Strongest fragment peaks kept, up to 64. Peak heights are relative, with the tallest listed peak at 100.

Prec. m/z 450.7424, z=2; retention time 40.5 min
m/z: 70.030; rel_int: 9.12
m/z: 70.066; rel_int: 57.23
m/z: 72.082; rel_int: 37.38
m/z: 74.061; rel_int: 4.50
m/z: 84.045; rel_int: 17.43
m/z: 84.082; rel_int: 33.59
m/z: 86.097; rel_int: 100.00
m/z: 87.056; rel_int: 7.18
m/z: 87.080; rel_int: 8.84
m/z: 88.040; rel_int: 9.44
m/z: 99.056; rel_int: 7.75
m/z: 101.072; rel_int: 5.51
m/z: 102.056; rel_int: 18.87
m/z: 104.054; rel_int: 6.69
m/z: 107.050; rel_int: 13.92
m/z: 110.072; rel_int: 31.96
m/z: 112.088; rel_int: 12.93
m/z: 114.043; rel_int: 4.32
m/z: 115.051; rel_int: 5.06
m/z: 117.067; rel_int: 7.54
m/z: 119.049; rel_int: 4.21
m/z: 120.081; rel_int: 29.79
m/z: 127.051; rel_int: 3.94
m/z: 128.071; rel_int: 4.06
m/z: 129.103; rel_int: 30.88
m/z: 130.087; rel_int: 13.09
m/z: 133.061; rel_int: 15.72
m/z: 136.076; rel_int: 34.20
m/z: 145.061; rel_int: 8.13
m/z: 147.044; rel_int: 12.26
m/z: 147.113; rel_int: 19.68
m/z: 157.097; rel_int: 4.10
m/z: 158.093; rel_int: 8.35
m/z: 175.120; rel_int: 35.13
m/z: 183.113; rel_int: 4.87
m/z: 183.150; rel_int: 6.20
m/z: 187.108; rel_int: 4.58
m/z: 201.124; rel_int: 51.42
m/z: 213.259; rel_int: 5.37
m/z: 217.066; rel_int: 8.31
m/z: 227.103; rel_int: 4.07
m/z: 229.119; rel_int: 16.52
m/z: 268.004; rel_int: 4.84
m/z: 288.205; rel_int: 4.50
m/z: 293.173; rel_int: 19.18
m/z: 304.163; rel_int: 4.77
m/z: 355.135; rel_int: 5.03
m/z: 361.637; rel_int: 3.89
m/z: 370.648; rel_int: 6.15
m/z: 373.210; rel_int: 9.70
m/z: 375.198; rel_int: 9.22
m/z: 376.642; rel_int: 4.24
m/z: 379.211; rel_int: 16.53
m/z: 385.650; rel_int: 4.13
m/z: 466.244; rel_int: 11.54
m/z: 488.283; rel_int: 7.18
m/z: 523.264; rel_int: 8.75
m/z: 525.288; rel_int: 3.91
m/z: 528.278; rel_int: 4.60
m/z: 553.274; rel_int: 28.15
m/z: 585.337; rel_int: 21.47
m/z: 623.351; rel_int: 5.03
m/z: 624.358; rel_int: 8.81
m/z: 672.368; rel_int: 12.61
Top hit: DLSPIAER (prob. 99%)
Mods: none
Formula: C38H65N11O14
Theoretical neutral mass: 899.4712 Da
Error: -1.1 ppm
Share of listed intensity explained: 43%
Bond coverage: 6 of 7
Protein match: Voltage-gated potassium channel subunit beta-1 (KCNAB1, Q14722)
Location: 343-350
Order not fixed by the main ion series: D1-L2
Annotated peaks:
175.120 → y1
304.163 → y2
375.198 → y3
488.283 → y4
585.337 → y5
293.173 → y5^2
672.368 → y6
229.119 → b2
158.093 → y1-NH3
88.040 → a1
201.124 → a2
70.066 → immonium P
84.045 → immonium E-H2O
86.097 → immonium L/I
102.056 → immonium E
112.088 → immonium R-NH3

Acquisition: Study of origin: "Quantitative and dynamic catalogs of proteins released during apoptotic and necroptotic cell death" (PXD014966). Taxonomy: Homo sapiens. Experimental condition: time: 7 h; method: label-free. Peptides were produced with trypsin as the protease. Fragment ions were generated by HCD.